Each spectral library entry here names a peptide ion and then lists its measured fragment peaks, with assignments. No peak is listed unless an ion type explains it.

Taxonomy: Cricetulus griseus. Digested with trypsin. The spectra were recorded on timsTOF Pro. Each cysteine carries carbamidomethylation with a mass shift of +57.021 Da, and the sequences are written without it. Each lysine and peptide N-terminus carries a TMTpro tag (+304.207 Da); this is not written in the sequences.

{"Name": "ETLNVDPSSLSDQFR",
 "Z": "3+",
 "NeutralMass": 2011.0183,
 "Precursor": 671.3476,
 "moz": [112.086,120.081,158.094,331.123,406.264,433.219,434.255,450.245,507.305,517.292,535.303,630.373,648.387,652.305,734.430,762.429,765.387,834.402,852.419,861.501,939.456,976.526,1019.472,1036.503,1151.526],
 "int": [67,535,268,63,49,39,355,256,107,78,712,60,673,262,86,999,292,35,373,125,406,177,76,700,107],
 "assignment": ["imm. R-NH3","imm. F","y1-NH3","int SDQ","a1","y3-NH3","b1","y3","a2","b2-H2O","b2","b3-H2O","b3","y5","a4","b4","y6","y7-H2O","y7","b5","y8","b6","y9-NH3","y9","y10"]}
Assignment confidence: confident, 99%